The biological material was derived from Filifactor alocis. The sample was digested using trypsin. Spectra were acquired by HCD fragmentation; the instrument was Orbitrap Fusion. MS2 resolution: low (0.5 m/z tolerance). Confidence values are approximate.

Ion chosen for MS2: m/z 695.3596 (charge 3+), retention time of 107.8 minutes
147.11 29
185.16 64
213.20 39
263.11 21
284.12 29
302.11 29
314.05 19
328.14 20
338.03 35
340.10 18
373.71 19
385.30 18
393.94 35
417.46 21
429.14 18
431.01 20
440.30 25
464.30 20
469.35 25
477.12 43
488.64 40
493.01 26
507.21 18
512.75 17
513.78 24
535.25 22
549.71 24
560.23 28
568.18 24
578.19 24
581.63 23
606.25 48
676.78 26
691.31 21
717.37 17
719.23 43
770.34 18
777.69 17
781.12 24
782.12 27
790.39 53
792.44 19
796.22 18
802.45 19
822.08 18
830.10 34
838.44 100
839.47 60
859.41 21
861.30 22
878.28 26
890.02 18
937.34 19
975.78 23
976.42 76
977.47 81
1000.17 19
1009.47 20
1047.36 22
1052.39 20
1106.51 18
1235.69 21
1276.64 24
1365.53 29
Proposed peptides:
1) VIDFMIALEDVGAETVFSK - 99%
Mods: none
Formula: C95H150N20O30S
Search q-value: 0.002
Precursor neutral mass: 2083.057 Da
Fragment matches: y1 +K at 147.11; y8 at 838.44; y9 +V at 937.34; y9^2 at 469.35; y10 +D at 1052.39; y13 +ALE at 1365.53; b2 +VI at 213.20; b3 +D at 328.14; b5 +FM at 606.25; b6 +I at 719.23; b7 +A at 790.39; y12-H2O at 1276.64; a2 at 185.16; a6 at 691.31; y8 M+1 at 839.47